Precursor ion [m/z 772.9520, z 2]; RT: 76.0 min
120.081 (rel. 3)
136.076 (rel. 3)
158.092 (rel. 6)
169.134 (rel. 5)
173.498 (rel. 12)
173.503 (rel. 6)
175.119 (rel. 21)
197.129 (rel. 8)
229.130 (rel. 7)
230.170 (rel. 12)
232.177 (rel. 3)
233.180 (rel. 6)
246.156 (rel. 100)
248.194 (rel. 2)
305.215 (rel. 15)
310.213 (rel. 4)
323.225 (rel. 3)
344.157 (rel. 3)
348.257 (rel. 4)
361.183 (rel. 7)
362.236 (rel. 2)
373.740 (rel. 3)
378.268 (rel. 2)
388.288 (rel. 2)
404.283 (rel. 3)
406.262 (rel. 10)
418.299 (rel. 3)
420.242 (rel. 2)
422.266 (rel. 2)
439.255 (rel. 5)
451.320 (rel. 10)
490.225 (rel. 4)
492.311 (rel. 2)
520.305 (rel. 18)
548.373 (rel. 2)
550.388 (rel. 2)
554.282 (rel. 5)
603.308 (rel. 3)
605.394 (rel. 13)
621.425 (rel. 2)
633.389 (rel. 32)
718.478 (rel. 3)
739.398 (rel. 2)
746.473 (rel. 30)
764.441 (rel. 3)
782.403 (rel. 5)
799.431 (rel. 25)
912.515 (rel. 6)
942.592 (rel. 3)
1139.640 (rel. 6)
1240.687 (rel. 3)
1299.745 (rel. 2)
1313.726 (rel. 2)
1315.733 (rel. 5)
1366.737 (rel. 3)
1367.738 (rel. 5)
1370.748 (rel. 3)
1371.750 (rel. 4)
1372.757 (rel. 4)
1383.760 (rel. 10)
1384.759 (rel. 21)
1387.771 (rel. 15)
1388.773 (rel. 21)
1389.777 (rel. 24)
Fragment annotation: 175.119 -> y1 +R | 246.156 -> y2 +A | 361.183 -> y3 +D | 490.225 -> y4 +E | 603.308 -> y5 +L | 799.431 -> y7 +PV | 912.515 -> y8 +I | 1139.640 -> y10 +NI | 406.262 -> b1 +[TMTpro]-T | 520.305 -> b2 +N | 633.389 -> b3 +I | 746.473 -> b4 +I | 942.592 -> b6 +PV | 1299.745 -> b9 +LED | 158.092 -> y1-NH3 | 229.130 -> y2-NH3 | 344.157 -> y3-NH3 | 782.403 -> y7-NH3 | 378.268 -> a1 | 492.311 -> a2 | 605.394 -> a3 | 718.478 -> a4 | 764.441 -> prec-NH3 2+ | 169.134 -> int(PV-CO) | 197.129 -> int(PV) | 310.213 -> int(IPV) | 439.255 -> int(PVLE) | 554.282 -> int(PVLED) | 305.215 -> intact tag
Candidate peptides: {"[TMTpro]-TNIIPVLEDAR": "80%", "[TMTpro]-TNIIPVIEDAR": "20%"}
Leucine and isoleucine cannot be told apart here.
Neutral mass: 1543.889 Da

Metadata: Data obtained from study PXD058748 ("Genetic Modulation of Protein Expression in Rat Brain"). Sample source (organism): Rattus norvegicus. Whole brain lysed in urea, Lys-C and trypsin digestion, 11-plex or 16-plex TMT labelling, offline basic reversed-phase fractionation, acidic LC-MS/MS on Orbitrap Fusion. Sample conditions: material: whole brain. Proteins were proteolysed with trypsin. Fragmentation: HCD; instrument: Orbitrap Fusion.